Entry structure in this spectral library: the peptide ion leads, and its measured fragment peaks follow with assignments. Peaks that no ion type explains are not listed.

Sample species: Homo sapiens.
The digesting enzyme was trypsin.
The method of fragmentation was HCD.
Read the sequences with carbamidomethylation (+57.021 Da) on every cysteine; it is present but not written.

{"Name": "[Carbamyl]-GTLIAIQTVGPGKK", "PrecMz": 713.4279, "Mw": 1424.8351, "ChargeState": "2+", "peaks": [[101.072, 0.206, "imm(Q)"], [129.103, 0.404, "y1-H2O"], [130.086, 0.074, "y1-NH3"], [147.113, 0.306, "y1"], [157.097, 0.060, "int. VG"], [173.129, 0.069, "int. TV-CO"], [187.144, 0.149, "int. TL-CO"], [201.123, 0.143, "int. TV"], [202.082, 0.262, "b2"], [215.139, 0.058, "int. TL"], [230.113, 0.061, "int. QT"], [242.150, 0.070, "int. IQ"], [287.171, 0.169, "a3"], [297.155, 0.305, "b3-H2O"], [315.166, 1.000, "b3"], [428.243, 0.387, "b4"], [486.305, 0.216, "y5"], [499.290, 0.321, "b5"], [499.804, 0.056, "y10 2+"], [556.343, 0.162, "y11 2+"], [585.362, 0.135, "y6"], [686.418, 0.185, "y7"], [704.922, 0.096, "prec-NH3 2+"], [814.487, 0.287, "y8"], [927.558, 0.323, "y9"], [998.598, 0.916, "y10"], [1111.683, 0.370, "y11"]]}
Assignment confidence: secure

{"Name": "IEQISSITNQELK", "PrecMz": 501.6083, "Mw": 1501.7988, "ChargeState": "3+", "peaks": [[129.103, 0.186, "y1-H2O"], [130.087, 0.170, "y1-NH3"], [147.114, 0.224, "y1"], [173.129, 0.201, "int. IS-CO"], [201.124, 0.128, "int. IS"], [214.156, 0.127, "int. QI-CO"], [215.140, 0.391, "a2"], [216.099, 0.084, "int. TN"], [225.124, 0.089, "b2-H2O"], [240.099, 0.292, "int. EQ-H2O"], [242.152, 0.089, "int. QI"], [243.110, 0.139, "int. NQ"], [243.135, 0.286, "b2"], [258.110, 0.297, "int. EQ"], [260.198, 0.237, "y2"], [344.157, 0.072, "int. TNQ"], [353.184, 0.168, "b3-H2O"], [371.194, 0.551, "b3"], [371.233, 0.126, "y3-H2O"], [372.153, 0.150, "int. NQE"], [389.245, 0.085, "y3"], [473.203, 0.146, "int. TNQE"], [484.278, 0.142, "b4"], [499.291, 0.080, "y4-H2O"], [517.298, 0.134, "y4"], [553.301, 0.067, "b5-H2O"], [614.317, 0.168, "y5-NH3"], [631.344, 0.420, "y5"], [640.333, 0.103, "b6-H2O"], [715.370, 0.119, "y6-NH3"], [732.392, 1.000, "y6"], [845.476, 0.074, "y7"]]}
Assignment confidence: secure

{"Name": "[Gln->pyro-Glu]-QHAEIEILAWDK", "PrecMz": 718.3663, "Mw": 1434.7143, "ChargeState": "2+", "peaks": [[110.071, 0.070, "imm(H)"], [129.102, 0.165, "y1-H2O"], [130.086, 0.092, "y1-NH3"], [147.113, 0.199, "y1"], [159.091, 0.129, "imm(W)"], [221.103, 0.268, "a2"], [244.129, 0.028, "y2-H2O"], [249.098, 1.000, "b2"], [262.140, 0.311, "y2"], [292.139, 0.076, "a3"], [320.135, 0.635, "b3"], [421.180, 0.099, "a4"], [427.255, 0.030, "int. EILA"], [448.219, 0.374, "y3"], [449.176, 0.991, "b4"], [519.256, 0.404, "y4"], [534.267, 0.138, "a5"], [562.260, 0.323, "b5"], [632.340, 0.253, "y5"], [691.304, 0.417, "b6"], [709.357, 0.188, "prec-H2O 2+"], [745.423, 0.240, "y6"], [804.388, 0.295, "b7"], [856.452, 0.034, "y7-H2O"], [874.466, 0.578, "y7"], [917.477, 0.179, "b8"], [987.550, 0.402, "y8"], [1116.593, 0.324, "y9"], [1187.627, 0.330, "y10"]]}
Assignment confidence: secure

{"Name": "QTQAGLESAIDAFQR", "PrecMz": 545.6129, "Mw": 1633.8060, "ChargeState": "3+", "peaks": [[101.072, 0.148, "a1"], [102.056, 0.280, "imm(E)"], [120.081, 0.593, "imm(F)"], [131.082, 0.091, "int. SA-CO"], [143.118, 0.189, "int. GL-CO"], [157.134, 0.438, "int. AI-CO"], [159.077, 0.118, "int. SA"], [171.114, 0.101, "int. GL"], [175.120, 0.477, "y1"], [185.129, 0.253, "int. AI"], [201.124, 0.253, "int. ID-CO"], [215.140, 0.103, "int. LE-CO"], [229.119, 0.201, "int. ID"], [243.135, 0.078, "int. LE"], [286.150, 0.082, "y2-NH3"], [303.178, 0.085, "y2"], [341.147, 0.100, "b3-NH3"], [358.168, 0.081, "b3"], [366.193, 0.091, "y6-H2O 2+"], [450.249, 0.223, "y3"], [468.223, 0.091, "b5-H2O"], [469.205, 0.129, "b5-NH3"], [486.231, 0.136, "b5"], [521.285, 0.570, "y4"], [581.308, 0.108, "b6-H2O"], [582.293, 0.099, "b6-NH3"], [599.315, 0.097, "b6"], [636.312, 1.000, "y5"], [749.398, 0.408, "y6"], [797.385, 0.124, "b8-H2O"], [820.436, 0.123, "y7"], [907.465, 0.147, "y8"]]}
Assignment confidence: secure